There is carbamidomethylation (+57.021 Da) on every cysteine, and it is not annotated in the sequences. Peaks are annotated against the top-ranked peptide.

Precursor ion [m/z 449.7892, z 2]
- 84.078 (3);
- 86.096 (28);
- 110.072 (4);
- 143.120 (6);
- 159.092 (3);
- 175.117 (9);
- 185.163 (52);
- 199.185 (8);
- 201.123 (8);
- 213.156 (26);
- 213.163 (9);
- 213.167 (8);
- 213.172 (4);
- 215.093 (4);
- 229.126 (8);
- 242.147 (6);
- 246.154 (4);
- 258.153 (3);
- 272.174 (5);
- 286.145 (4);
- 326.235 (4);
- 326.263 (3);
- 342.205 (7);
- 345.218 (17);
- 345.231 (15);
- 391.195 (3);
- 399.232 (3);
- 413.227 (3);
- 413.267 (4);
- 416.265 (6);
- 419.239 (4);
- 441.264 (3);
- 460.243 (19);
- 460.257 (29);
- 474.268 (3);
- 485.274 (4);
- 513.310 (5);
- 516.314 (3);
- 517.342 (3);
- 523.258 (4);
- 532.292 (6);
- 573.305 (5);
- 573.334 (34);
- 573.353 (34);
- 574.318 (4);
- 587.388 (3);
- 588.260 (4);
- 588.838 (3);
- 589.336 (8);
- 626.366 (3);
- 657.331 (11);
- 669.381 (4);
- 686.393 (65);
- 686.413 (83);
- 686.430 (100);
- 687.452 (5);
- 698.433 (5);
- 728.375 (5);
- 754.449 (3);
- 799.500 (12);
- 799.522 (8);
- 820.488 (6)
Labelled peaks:
- immonium L/I, 86.096
- y1, 175.117
- a2, 185.163
- b2, 213.163
- y2-NH3, 229.126
- y2, 246.154
- y3, 345.218
- y4, 460.257
- y5, 573.334
- y6-NH3, 669.381
- y6, 686.413
- y7, 799.500
Putative IDs:
#1 VILLDVAR	very strong
Modified residues: none
Formula: C41H75N11O11
Calculated monoisotopic mass: 897.5648 Da
Mass error: -1.0 ppm
Intensity explained: 38%
Bonds covered: 7 of 7
Organism: Homo sapiens

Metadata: The sample under study is from Homo sapiens. The protease used was trypsin. Which instrument? TripleTOF 5600.